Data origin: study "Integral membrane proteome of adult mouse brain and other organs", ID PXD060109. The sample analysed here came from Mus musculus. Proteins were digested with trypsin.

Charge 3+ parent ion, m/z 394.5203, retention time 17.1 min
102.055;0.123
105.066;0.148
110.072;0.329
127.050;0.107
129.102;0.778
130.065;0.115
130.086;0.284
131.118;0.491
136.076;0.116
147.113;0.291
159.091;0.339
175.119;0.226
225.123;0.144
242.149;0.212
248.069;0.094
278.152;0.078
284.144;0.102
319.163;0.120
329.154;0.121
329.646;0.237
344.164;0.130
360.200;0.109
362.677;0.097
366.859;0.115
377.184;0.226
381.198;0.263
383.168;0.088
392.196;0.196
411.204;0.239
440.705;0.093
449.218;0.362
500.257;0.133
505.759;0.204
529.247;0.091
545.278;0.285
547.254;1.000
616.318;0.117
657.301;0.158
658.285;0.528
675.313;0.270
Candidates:
* SC(cam)LPSHHSTR - 90%
Modifications: carbamidomethylation on C2 | Calculated mass: 1180.5407 Da | Protein: MAM and LDL-receptor class A domain-containing protein 1 (Malrd1, A2AJX4) | Precursor neutral mass: 1180.539 Da | Stretches of unproven order: S1-C2, H7-T9
Identified fragments:
175.119 y1
500.257 y4
319.163 y5^2
362.677 y6^2
411.204 y7^2
248.069 b2
110.072 H immonium